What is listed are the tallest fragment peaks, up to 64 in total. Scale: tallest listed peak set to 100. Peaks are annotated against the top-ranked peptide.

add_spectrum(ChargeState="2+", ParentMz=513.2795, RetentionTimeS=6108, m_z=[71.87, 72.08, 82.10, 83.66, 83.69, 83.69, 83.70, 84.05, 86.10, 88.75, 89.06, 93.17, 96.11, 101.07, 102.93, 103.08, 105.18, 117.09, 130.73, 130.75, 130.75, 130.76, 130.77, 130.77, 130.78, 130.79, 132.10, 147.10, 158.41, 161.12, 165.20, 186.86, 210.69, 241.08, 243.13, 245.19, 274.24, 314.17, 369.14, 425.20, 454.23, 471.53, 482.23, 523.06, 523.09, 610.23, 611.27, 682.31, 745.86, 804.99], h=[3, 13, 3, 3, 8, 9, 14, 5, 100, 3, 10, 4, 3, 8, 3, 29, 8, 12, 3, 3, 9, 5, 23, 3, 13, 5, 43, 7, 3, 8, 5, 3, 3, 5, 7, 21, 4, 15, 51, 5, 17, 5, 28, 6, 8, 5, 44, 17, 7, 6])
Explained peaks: {"y1": 132.10, "y2": 245.19, "b2": 241.08, "b3": 369.14, "b4": 482.23, "b5": 611.27, "b6": 682.31, "a1": 84.05, "a4": 454.23, "internal-IE": 243.13, "internal-IEA": 314.17, "Imm-V": 72.08, "Imm-L/I": 86.10, "Imm-Q": 101.07}
Peptide: [-17.0265]-QEQIEAVLL
Estimated probability: 0.99
Mods: cyclisation to pyroglutamate on the N-terminus | Elemental formula: C46H76N10O16 | Calculated monoisotopic mass: 1024.5441 Da | Error: +0.4 ppm | Share of listed intensity explained: 60% | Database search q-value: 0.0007 | Neutral mass: 1024.544 Da

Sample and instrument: The sample originates from Homo sapiens. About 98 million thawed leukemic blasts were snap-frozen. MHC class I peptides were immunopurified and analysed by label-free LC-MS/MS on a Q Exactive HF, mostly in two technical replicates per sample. Sample details: material: leukemic blasts; clinical group: acute myeloid leukemia; extract: MHC class I peptides. The peptides went into the measurement without being digested by a protease. The instrument in this experiment was Q Exactive HF.